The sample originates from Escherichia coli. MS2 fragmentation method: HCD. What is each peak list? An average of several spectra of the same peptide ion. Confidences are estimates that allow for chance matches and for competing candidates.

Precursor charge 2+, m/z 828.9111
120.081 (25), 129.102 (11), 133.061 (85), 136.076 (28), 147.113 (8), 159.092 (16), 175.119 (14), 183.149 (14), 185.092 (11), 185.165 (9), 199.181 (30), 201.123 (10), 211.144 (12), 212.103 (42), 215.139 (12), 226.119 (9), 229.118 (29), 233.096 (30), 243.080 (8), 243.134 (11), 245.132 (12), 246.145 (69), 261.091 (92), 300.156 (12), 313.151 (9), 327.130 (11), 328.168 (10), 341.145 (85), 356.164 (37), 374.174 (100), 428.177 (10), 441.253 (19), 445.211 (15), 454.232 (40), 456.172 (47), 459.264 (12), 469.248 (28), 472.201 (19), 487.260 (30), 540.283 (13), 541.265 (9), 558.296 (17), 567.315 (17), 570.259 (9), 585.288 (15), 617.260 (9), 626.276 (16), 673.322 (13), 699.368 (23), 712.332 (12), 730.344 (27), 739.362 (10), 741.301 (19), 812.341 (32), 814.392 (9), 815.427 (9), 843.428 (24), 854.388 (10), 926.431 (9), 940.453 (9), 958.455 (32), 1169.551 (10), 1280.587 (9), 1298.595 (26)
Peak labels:
133.061,y1 +N
246.145,y2 +L
699.368,y6
814.392,y7 +D
261.091,b2 +EM
374.174,b3 +L
487.260,b4 +I
558.296,b5 +A
673.322,b6 +D
730.344,b7 +G
843.428,b8 +I
958.455,b9 +D
1169.551,b11 +PN
1298.595,b12 +E
229.118,y2-NH3
585.288,y5-NH3
243.080,b2-H2O
356.164,b3-H2O
469.248,b4-H2O
540.283,b5-H2O
712.332,b7-H2O
940.453,b9-H2O
1280.587,b12-H2O
233.096,a2
459.264,a4
815.427,a8
212.103,internal PN
215.139,internal EL-CO
243.134,internal EL
245.132,internal ML
300.156,internal IAD
327.130,internal DPN
341.145,internal PNE
454.232,internal PNEL
456.172,internal DPNE
567.315,internal PNELL
Suggested sequence: EMLIADGIDPNELLN
Match probability: 0.99
Modified residues: none
Formula: C71H117N17O26S
Monoisotopic mass: 1655.8076 Da
Matched intensity: 72%
Protein: DNA-binding protein H-NS (hns, P0ACF8)